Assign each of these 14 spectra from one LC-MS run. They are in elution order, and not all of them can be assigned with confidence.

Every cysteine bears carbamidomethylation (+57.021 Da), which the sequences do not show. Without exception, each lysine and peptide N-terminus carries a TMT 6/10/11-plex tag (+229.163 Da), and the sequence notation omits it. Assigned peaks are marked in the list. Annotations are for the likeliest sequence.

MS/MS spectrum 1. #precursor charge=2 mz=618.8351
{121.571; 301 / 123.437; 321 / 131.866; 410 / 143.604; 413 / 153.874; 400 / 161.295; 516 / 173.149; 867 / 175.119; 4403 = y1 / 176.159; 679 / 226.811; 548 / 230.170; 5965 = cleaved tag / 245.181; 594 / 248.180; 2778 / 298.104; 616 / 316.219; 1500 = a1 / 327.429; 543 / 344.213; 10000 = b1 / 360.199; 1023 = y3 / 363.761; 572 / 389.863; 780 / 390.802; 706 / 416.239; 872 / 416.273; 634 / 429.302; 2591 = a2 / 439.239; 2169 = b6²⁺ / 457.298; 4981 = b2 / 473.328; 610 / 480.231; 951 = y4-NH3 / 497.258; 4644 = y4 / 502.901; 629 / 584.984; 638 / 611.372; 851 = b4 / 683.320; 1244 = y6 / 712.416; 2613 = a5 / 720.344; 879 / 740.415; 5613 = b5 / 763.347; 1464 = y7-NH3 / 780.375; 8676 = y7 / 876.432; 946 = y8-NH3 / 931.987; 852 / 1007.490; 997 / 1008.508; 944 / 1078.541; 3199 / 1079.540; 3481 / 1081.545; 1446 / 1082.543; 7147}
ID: NLPGEHGQR
ID confidence: 0.99
PTMs: only the fixed ones | Elemental formula: C49[13C]4H86N17[15N]O16 | Precursor mass error: -1.4 ppm | Share of listed intensity explained: 64% | Neutral mass: 1235.656 Da

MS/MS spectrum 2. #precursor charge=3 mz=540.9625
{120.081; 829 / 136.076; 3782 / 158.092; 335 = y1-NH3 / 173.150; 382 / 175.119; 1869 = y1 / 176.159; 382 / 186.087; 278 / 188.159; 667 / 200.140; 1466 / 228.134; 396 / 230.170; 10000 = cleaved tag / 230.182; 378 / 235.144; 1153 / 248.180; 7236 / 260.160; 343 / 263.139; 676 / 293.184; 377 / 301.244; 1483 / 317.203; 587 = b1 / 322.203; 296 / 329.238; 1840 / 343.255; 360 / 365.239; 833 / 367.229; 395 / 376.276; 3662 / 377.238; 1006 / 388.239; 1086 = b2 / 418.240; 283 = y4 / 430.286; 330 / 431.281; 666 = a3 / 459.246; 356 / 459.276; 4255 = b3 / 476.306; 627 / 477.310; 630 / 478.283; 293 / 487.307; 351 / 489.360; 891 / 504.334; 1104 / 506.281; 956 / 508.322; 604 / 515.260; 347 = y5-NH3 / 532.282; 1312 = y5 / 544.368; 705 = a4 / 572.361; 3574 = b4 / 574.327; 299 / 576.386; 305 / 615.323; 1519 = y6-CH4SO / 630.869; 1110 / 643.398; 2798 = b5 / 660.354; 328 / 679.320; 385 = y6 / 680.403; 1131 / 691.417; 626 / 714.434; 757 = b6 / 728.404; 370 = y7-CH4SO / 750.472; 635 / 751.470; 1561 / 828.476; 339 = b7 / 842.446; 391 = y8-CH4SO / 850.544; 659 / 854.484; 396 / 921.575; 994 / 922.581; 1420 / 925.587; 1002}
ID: SAALAANLM[Oxidation]NSGVR via the M+1 peak
ID confidence: 0.99
PTMs: oxidation on M9 | Elemental formula: C64[13C]4H119N20[15N]O22S | Share of listed intensity explained: 41% | Neutral mass: 1619.866 Da (M+1 peak)

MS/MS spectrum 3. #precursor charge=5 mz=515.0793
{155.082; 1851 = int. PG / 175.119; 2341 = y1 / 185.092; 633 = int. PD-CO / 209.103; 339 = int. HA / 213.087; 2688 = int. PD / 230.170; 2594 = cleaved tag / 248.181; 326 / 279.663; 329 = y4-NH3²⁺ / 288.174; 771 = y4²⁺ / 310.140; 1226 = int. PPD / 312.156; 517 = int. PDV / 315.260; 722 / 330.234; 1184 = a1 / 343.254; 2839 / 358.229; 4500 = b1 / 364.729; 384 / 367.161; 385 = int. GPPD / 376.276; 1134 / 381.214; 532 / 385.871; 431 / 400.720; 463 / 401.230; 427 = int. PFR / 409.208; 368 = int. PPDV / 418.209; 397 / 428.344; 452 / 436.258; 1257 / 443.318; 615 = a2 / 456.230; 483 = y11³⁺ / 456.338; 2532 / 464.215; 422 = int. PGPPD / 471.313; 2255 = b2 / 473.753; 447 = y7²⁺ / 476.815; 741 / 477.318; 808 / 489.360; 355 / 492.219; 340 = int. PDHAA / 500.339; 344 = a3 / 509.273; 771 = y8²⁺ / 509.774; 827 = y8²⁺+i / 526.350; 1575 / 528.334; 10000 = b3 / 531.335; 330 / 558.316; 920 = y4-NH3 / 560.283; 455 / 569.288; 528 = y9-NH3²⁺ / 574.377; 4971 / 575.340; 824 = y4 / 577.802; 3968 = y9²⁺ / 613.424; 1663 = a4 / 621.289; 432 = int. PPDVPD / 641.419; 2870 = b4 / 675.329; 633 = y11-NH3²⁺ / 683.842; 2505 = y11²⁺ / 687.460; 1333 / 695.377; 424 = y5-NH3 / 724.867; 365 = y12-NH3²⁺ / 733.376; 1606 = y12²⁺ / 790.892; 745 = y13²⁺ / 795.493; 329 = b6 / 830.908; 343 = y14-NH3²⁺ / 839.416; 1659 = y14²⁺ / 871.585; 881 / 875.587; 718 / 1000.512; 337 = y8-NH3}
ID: QLGLPGPPDVPDHAAYHPFRR via the M+2 peak
ID confidence: 0.99
PTMs: only the fixed ones | Elemental formula: C115[13C]4H178N33[15N]O30 | Share of listed intensity explained: 71% | Neutral mass: 2570.360 Da (M+2 peak)

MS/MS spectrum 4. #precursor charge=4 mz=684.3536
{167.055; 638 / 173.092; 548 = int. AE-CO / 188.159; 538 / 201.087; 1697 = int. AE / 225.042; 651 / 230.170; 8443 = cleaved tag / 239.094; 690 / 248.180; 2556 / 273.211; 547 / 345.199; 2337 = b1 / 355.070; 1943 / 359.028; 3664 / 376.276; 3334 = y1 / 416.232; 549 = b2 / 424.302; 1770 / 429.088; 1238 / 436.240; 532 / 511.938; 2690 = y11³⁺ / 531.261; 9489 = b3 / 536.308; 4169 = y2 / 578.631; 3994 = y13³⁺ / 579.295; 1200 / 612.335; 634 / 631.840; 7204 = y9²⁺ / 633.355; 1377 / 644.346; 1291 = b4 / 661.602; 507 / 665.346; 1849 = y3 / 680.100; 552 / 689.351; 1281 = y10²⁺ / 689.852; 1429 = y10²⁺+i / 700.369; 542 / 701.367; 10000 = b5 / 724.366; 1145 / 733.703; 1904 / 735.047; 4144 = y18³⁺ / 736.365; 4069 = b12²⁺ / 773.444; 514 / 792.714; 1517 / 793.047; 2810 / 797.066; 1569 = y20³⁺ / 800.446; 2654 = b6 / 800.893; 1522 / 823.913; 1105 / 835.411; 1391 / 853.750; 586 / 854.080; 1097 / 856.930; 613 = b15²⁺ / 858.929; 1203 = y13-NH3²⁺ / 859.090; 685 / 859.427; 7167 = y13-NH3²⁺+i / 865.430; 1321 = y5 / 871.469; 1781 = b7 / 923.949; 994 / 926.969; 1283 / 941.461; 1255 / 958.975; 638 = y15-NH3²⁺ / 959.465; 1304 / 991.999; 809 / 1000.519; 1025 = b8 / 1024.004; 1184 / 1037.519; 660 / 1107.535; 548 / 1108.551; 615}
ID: DADIGVAEAERDAGIREAECK via the M+1 peak
ID confidence: 0.99
PTMs: only the fixed ones | Elemental formula: C107[13C]8H191N31[15N]2O41S | Share of listed intensity explained: 67% | Neutral mass: 2733.385 Da (M+1 peak)

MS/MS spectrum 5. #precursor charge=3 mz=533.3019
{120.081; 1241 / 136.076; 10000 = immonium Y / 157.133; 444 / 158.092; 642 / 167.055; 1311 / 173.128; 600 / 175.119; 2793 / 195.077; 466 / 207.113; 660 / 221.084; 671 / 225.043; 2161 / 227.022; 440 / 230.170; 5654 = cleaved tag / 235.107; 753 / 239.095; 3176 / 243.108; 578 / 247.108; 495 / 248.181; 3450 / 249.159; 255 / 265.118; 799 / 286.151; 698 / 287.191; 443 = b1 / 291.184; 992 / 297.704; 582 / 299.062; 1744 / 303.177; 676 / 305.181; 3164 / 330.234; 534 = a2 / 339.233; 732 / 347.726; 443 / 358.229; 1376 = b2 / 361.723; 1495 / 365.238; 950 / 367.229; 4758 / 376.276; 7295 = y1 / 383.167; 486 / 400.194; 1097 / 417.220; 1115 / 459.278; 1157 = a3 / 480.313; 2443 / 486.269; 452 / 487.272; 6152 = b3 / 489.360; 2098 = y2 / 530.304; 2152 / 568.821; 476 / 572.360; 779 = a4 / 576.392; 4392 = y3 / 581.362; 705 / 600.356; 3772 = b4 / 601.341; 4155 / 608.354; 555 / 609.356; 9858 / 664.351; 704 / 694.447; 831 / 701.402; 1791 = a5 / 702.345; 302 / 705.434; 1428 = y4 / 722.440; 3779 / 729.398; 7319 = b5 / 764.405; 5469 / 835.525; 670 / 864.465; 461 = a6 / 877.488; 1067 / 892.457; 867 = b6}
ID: GAELEYESLK via the M+1 peak
ID confidence: 0.99
PTMs: only the fixed ones | Elemental formula: C66[13C]8H119N13[15N]2O23 | Share of listed intensity explained: 43% | Neutral mass: 1596.884 Da (M+1 peak)

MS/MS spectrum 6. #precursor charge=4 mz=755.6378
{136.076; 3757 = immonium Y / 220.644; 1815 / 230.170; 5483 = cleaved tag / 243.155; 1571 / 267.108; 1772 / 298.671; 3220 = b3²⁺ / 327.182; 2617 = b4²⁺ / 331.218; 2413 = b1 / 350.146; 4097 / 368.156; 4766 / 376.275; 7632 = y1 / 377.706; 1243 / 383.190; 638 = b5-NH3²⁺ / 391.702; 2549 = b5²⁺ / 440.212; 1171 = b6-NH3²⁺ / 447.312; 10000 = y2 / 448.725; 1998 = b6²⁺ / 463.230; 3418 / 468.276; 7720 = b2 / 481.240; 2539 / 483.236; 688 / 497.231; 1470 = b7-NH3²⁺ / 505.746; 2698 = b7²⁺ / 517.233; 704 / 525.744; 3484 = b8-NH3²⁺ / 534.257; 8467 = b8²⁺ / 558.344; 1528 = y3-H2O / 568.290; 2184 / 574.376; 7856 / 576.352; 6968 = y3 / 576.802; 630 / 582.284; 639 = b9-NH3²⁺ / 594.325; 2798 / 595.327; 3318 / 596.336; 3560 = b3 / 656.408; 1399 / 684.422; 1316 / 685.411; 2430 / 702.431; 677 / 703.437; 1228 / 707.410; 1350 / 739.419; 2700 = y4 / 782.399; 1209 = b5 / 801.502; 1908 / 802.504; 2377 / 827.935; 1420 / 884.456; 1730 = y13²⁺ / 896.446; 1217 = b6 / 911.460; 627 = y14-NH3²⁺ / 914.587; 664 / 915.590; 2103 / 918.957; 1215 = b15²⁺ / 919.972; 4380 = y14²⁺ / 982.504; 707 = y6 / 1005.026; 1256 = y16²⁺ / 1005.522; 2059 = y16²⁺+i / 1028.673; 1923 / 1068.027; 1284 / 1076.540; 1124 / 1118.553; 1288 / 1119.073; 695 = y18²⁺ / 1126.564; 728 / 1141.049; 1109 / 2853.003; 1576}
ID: THQGENNGLANSIRDSLNEYEAK via the M+1 peak
ID confidence: 0.99
PTMs: only the fixed ones | Elemental formula: C121[13C]8H206N36[15N]2O45 | Share of listed intensity explained: 59% | Neutral mass: 3018.522 Da (M+1 peak)

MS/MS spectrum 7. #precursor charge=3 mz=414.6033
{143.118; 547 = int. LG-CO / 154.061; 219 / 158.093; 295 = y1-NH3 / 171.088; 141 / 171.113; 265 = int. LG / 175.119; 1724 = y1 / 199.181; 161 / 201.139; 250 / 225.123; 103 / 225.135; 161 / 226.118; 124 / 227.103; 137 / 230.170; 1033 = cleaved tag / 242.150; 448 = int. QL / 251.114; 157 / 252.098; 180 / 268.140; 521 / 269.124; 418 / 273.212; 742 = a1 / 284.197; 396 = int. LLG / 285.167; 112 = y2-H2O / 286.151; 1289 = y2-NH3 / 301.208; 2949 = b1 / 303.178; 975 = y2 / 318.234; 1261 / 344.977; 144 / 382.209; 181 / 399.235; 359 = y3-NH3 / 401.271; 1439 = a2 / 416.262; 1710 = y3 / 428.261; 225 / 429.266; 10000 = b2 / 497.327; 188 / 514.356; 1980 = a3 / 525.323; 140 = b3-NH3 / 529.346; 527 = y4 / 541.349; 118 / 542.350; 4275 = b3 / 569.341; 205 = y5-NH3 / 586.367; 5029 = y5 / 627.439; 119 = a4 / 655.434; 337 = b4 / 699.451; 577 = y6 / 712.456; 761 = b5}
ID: AQLLGLIQR via the M+1 peak
ID confidence: 0.99
PTMs: only the fixed ones | Elemental formula: C53[13C]4H102N15[15N]O14 | Share of listed intensity explained: 89% | Neutral mass: 1240.788 Da (M+1 peak)

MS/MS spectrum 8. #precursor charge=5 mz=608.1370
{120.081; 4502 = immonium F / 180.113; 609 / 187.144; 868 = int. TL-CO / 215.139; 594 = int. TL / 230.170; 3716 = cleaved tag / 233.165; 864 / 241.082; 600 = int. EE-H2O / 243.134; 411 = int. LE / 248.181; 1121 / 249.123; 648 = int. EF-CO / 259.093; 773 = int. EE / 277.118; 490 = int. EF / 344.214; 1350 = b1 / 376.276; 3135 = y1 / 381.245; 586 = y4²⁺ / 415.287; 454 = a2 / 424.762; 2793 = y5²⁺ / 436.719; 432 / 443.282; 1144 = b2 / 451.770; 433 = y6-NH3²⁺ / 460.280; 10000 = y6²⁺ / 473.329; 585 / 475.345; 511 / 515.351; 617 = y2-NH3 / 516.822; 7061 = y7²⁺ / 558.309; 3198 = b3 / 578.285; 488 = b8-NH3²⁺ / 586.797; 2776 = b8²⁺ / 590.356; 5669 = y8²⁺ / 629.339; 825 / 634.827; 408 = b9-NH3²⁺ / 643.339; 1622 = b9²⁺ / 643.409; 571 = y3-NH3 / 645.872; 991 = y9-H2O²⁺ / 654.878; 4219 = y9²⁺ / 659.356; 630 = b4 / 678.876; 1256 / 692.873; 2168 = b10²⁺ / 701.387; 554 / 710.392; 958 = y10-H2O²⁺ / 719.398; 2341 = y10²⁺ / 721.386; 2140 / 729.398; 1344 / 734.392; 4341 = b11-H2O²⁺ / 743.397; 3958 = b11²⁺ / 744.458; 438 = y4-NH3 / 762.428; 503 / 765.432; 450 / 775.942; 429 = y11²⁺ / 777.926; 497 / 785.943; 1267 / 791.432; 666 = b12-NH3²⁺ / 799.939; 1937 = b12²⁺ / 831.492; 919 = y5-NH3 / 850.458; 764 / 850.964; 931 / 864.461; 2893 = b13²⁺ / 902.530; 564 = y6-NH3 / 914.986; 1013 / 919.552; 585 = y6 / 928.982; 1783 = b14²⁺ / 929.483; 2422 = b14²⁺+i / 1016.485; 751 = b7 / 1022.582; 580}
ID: NVDTNQDRLVTLEEFLASTQRK via the M+1 peak
ID confidence: 0.99
PTMs: only the fixed ones | Elemental formula: C125[13C]8H221N35[15N]2O43 | Share of listed intensity explained: 84% | Neutral mass: 3035.649 Da (M+1 peak)

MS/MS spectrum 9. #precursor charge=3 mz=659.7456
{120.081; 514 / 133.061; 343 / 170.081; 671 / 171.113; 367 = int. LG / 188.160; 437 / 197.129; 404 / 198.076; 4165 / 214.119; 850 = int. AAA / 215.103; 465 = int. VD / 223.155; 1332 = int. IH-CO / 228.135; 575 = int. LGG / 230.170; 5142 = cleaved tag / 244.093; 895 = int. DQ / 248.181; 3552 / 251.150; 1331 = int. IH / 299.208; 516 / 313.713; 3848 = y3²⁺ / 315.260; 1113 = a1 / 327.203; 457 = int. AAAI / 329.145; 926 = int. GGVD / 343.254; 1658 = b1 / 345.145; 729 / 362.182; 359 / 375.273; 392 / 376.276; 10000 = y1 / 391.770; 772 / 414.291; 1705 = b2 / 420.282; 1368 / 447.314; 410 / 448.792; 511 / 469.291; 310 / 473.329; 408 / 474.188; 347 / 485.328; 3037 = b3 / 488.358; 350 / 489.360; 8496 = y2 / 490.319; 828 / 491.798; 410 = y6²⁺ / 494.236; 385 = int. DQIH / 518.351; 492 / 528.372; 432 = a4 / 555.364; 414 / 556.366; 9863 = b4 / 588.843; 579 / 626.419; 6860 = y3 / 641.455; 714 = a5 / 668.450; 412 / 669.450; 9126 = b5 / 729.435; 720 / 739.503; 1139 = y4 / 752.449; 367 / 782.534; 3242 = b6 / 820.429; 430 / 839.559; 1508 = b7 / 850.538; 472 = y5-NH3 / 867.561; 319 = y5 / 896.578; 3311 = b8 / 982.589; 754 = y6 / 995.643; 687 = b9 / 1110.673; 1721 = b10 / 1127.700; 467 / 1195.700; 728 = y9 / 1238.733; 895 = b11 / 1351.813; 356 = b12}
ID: LAAAILGGVDQIHIK
ID confidence: 0.99
PTMs: only the fixed ones | Elemental formula: C85[13C]8H159N21[15N]2O23 | Precursor mass error: -1.9 ppm | Share of listed intensity explained: 80% | Neutral mass: 1976.215 Da

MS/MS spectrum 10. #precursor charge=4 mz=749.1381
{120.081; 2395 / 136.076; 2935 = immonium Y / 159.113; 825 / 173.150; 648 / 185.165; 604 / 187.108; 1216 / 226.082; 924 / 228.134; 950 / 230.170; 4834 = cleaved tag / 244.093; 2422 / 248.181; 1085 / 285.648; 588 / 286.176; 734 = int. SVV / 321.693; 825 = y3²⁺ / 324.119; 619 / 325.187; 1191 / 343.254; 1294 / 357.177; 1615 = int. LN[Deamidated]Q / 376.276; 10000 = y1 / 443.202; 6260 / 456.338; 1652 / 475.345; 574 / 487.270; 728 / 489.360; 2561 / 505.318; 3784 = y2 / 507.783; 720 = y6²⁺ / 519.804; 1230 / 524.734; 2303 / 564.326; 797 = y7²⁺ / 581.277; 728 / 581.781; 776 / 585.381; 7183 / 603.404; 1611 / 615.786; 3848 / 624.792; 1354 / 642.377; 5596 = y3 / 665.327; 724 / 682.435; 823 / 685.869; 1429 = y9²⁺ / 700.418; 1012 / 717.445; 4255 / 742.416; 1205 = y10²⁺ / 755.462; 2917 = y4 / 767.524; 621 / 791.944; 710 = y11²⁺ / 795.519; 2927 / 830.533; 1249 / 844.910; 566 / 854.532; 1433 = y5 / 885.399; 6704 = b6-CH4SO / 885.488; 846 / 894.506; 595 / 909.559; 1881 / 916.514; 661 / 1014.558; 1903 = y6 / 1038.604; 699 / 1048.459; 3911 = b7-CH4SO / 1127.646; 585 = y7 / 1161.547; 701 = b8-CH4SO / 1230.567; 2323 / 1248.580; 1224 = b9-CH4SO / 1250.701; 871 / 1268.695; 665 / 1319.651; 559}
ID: M[Oxidation]PCAEDYLSVVLN[Deamidated]QLCVLHEK
ID confidence: 0.55
Runners-up: M[Oxidation]PCAEDYLSVVLNQ[Deamidated]LCVLHEK, 0.40
The site of the modification is ambiguous.
Neutral mass: 2992.523 Da

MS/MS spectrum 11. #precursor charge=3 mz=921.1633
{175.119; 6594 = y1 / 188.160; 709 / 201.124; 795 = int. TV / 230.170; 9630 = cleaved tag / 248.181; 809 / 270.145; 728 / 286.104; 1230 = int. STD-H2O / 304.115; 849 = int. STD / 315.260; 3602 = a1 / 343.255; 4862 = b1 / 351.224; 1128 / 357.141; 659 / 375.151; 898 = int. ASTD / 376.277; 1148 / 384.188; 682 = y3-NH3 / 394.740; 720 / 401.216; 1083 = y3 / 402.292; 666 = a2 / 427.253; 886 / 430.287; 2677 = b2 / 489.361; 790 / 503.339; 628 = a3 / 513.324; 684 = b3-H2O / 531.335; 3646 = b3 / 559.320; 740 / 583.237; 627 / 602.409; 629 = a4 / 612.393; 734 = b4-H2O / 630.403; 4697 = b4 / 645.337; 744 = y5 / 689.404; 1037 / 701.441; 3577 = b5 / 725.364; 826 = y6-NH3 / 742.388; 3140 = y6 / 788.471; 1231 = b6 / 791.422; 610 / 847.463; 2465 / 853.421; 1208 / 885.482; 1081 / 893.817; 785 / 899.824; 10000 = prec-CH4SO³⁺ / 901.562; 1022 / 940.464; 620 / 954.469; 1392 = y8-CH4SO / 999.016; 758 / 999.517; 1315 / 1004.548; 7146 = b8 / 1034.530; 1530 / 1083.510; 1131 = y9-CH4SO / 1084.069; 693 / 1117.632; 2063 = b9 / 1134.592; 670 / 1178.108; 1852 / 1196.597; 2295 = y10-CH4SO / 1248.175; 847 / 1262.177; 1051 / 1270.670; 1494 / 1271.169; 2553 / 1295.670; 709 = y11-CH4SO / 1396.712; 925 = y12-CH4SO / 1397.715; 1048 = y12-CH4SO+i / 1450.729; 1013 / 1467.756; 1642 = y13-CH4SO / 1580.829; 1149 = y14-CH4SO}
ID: LSTVASTDILATVLEEM[Oxidation]PPFPER
ID confidence: 0.90
PTMs: oxidation on M17 | Elemental formula: C120[13C]4H202N27[15N]O40S | Precursor mass error: +8.0 ppm | Share of listed intensity explained: 73% | Neutral mass: 2760.468 Da

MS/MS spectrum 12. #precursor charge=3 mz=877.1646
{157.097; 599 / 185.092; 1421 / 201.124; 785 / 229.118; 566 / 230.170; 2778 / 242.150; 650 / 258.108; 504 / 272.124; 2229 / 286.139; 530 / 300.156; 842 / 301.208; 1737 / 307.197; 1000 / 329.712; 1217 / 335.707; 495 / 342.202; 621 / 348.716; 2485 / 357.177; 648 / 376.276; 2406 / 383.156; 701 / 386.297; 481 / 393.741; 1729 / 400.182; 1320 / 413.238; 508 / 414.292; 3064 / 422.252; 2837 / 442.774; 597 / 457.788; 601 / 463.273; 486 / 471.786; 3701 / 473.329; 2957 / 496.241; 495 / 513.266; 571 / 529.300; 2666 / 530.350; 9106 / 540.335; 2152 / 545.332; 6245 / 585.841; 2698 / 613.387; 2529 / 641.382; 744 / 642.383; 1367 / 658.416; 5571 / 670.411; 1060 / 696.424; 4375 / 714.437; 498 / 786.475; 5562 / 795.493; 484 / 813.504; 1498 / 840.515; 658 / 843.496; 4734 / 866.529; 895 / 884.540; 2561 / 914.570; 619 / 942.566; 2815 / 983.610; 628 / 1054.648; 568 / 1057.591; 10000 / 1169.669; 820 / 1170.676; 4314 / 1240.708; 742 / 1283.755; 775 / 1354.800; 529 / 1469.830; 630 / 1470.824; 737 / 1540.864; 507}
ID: unknown
Neutral mass: 2628.472 Da

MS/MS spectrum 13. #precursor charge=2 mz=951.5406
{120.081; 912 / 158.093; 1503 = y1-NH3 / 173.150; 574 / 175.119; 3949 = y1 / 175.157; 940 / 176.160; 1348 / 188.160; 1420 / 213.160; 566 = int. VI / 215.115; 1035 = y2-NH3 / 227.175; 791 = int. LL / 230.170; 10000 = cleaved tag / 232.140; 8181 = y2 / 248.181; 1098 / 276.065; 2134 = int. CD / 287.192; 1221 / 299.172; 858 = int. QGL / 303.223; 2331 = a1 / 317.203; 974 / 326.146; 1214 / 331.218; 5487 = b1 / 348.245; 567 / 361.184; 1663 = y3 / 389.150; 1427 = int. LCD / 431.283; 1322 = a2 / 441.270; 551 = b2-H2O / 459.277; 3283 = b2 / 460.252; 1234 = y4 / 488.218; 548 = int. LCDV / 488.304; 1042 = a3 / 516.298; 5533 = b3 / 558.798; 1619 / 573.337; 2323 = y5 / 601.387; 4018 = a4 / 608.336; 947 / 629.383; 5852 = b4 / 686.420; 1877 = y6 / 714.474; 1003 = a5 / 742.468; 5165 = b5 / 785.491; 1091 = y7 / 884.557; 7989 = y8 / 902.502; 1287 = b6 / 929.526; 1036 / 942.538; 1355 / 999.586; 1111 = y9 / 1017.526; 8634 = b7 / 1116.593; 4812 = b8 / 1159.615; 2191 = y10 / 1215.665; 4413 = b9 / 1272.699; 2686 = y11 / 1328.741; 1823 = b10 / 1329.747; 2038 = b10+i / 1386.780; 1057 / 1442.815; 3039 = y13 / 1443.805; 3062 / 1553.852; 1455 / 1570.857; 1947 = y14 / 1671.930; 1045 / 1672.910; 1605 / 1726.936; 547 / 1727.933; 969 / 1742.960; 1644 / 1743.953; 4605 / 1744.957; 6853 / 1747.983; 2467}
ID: TQGLLCDVVILVEGR via the M+1 peak
ID confidence: 0.99
PTMs: only the fixed ones | Elemental formula: C80[13C]4H146N21[15N]O25S | Share of listed intensity explained: 74% | Neutral mass: 1901.067 Da (M+1 peak)

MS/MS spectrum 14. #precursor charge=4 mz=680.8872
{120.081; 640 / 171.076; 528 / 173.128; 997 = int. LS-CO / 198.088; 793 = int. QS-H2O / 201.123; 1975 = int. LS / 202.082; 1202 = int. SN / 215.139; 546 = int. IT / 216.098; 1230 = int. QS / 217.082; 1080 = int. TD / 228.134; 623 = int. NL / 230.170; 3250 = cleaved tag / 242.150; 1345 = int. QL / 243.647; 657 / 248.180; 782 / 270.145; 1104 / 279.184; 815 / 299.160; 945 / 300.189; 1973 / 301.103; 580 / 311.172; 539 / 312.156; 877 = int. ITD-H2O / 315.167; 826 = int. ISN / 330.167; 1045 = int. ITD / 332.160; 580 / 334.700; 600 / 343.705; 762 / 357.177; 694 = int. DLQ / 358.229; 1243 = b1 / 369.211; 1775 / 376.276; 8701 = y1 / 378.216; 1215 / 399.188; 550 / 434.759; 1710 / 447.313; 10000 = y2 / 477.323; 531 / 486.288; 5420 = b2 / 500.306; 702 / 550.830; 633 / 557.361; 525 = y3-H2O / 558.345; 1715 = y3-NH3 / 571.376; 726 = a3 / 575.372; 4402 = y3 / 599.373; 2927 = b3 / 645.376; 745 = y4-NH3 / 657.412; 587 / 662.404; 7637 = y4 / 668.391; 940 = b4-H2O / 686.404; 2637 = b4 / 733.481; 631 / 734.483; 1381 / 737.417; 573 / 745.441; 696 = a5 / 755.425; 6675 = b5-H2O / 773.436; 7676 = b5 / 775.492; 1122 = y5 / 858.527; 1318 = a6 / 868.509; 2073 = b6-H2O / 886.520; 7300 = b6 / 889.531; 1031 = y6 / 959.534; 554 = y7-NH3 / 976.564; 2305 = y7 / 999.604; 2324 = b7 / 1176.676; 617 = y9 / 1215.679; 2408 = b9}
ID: QQLSSLITDLQSSISNLSQAK via the M+1 peak
ID confidence: 0.99
PTMs: only the fixed ones | Elemental formula: C111[13C]8H205N29[15N]2O40 | Share of listed intensity explained: 83% | Neutral mass: 2719.520 Da (M+1 peak)

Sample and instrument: Derived from Homo sapiens. Conditions of this sample: material: lung tissue; clinical group: never-smoker lung adenocarcinoma without EGFR or ALK alteration; extract: tryptic peptides, high-pH reversed-phase fraction, global proteome; fraction: 3. Proteolysis: trypsin. Spectra were acquired by HCD fragmentation; the instrument was Q Exactive.